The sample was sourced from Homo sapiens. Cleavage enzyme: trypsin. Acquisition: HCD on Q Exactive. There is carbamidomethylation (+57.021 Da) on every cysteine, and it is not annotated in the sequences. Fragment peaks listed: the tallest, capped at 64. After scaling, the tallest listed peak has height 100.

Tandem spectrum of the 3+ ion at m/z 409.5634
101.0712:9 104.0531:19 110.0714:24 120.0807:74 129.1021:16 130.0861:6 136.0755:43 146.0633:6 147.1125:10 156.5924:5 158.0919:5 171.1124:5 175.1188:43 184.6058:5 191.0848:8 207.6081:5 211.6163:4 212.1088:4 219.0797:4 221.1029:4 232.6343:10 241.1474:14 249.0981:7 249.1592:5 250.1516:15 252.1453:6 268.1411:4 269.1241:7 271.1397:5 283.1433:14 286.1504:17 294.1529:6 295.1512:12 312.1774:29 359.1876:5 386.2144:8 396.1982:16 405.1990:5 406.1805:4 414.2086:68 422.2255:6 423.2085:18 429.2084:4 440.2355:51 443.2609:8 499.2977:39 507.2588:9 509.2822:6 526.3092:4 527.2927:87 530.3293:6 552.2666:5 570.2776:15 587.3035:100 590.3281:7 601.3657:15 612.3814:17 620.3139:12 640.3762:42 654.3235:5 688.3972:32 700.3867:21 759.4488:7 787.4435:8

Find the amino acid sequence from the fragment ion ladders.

The precursor ion (m/z 409.5634, charge 3+) has a neutral mass of 1225.668 Da.

From the C-terminus, the y series, with water plus one proton (19.018) as its origin:
y1 175.1188: +156.1010 = R
y2 312.1774: +137.0586 = H
y3 440.2355: +128.0581 = Q
y4 587.3035: +147.0680 = F
y5 700.3867: +113.0832 = L/I
Interval from the last y ion to the full peptide (MH+): 526.29 = an open gap

Series: b; read from: N-terminus; start: a proton (1.007):
b2 286.1504: +285.1431 = tentatively E + R, or V + W, order unknown
b3 414.2086: +128.0582 = Q
b4 527.2927: +113.0841 = L/I
b5 640.3762: +113.0835 = L/I
b6 787.4435: +147.0673 = F
Last b -> MH+ - H2O (whole peptide): 421.22 = an open gap

These steps get as far as [285.1431]QLLFQHR, leaving the gaps open. L stands for leucine or isoleucine, which have the same mass.

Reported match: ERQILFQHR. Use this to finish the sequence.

- ER: calculated 285.144, observed 285.1431
Calculated mass 1225.668 Da; observed 1225.668 Da.

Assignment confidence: confident, 99%
Fragment ions:
- y_4, 587.3035
- b_4, 527.2927
- imm F, 120.0807
- b_3, 414.2086
- y_3, 440.2355
- y_1, 175.1188
- b_5, 640.3762
- a_4, 499.2977
- y_2, 312.1774
- imm H, 110.0714
- y_5, 700.3867
- y_3-NH3, 423.2085
- b_2, 286.1504
- a_5, 612.3814
- b_3-H2O, 396.1982
- y_4-NH3, 570.2776
- y_2-NH3, 295.1512
- imm Q, 101.0712
- b_6, 787.4435
- a_3, 386.2144
- a_6, 759.4488
- b_2-NH3, 269.1241
- y_3-H2O, 422.2255
- y_4²⁺, 294.1529
- b_4-H2O, 509.2822
- y_2²⁺, 156.5924
- y_1-NH3, 158.0919
- b_3²⁺, 207.6081
- b_2-H2O, 268.1411
- y_3-NH3²⁺, 212.1088